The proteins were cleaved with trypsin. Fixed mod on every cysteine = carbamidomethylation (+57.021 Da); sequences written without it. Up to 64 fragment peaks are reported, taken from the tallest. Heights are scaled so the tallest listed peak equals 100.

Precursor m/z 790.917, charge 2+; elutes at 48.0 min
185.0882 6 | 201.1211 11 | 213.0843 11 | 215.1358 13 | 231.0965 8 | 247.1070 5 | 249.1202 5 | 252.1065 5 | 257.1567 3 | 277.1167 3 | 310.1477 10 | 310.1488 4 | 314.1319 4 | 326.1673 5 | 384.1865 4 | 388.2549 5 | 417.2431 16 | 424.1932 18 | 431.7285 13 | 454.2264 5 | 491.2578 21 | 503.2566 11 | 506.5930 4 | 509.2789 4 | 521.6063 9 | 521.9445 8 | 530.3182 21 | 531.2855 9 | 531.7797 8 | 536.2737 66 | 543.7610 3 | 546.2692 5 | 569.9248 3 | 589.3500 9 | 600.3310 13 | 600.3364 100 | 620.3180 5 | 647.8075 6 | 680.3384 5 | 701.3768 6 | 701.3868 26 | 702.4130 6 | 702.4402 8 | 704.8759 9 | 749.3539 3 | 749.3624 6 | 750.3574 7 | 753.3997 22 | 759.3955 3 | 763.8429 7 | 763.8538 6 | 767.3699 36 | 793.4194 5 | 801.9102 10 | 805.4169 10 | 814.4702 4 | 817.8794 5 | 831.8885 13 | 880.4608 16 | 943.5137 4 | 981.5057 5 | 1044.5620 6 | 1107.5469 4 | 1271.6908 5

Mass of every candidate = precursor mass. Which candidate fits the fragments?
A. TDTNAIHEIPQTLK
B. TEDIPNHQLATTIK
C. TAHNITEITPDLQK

Pick C, TAHNITEITPDLQK. Looking at matched b and y ions, we get 0 for A, 1 for B and 15 for C.

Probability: 99%
Marked peaks: 231.0965: internal TE, 310.1488: b3, 384.1865: b7++, 388.2549: y3, 424.1932: b4, 431.7285: b8-H2O++, 491.2578: b9++, 600.3364: y5, 620.3180: b6-H2O, 701.3868: y6, 704.8759: y12++, 749.3539: b7-H2O, 767.3699: b7, 814.4702: y7, 880.4608: b8, 943.5137: y8, 981.5057: b9, 1044.5620: y9, 1271.6908: y11